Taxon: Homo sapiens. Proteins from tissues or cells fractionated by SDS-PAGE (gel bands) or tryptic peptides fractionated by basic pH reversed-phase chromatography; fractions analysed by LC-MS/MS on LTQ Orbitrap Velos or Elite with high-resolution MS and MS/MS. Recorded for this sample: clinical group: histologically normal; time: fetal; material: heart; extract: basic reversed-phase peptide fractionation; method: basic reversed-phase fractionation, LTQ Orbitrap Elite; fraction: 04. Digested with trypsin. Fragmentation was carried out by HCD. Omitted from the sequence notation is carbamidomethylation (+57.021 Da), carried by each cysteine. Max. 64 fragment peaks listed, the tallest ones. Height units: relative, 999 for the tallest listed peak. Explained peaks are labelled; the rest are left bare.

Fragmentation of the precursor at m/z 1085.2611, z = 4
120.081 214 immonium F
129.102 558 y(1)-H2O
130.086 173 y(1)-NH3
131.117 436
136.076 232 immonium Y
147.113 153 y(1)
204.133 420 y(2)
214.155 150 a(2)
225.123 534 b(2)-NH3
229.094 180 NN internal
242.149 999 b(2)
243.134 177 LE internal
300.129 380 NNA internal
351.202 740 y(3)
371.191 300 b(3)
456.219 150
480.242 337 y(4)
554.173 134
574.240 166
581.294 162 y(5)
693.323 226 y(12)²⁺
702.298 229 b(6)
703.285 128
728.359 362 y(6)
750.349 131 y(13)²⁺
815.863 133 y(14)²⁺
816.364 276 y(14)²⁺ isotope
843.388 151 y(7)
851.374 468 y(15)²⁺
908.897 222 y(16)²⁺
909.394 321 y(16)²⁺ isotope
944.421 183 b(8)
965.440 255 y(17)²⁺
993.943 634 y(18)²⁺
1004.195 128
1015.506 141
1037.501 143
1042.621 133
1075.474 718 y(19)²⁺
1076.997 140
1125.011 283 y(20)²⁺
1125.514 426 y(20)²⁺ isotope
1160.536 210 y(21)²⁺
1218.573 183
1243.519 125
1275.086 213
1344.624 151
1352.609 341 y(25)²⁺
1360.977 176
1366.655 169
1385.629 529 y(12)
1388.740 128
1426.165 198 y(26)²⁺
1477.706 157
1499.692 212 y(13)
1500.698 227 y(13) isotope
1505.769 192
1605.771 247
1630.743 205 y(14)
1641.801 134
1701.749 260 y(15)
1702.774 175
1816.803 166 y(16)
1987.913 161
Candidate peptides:
- LQEESDLELAKETFGVNNAVYGIDAMNPSSRDDFTEFGK picked at isotope +1 [very likely, 85%]
Modifications: none
Taxon: Homo sapiens
Neutral mass: 4337.015 Da (M+1 peak)
Order not shown by the fragments: L1-Q2, E4-D6, L7-E8, L9-T13, G15-N18, P28-D32